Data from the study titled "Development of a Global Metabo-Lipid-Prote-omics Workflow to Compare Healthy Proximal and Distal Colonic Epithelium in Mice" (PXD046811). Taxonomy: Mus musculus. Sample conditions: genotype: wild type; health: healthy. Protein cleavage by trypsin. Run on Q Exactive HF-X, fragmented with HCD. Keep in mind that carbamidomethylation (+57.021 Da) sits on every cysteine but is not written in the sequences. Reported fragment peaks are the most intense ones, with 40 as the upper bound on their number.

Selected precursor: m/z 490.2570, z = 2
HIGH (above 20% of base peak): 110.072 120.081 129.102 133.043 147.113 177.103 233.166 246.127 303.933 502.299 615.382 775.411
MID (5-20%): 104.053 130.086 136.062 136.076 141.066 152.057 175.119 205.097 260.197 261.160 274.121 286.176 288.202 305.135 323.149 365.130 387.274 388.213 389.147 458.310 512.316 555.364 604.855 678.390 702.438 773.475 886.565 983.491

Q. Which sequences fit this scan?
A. GFCLDVIR
Estimated confidence: very high

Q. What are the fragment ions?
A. [(175.119, "y1"), (288.202, "y2"), (387.274, "y3"), (502.299, "y4"), (615.382, "y5"), (775.411, "y6"), (388.213, "y6(2+)"), (205.097, "b2"), (365.130, "b3"), (177.103, "a2"), (246.127, "internal CL-CO"), (274.121, "internal CL"), (389.147, "internal CLD"), (120.081, "imm. F"), (133.043, "imm. C(cam)")]

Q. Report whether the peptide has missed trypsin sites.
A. None.

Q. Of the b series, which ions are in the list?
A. b2 and b3.

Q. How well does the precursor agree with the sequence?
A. The computed m/z is 490.2551; the error is therefore +3.8 ppm.

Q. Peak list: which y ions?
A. y1, y2, y3, y4, y5 and y6.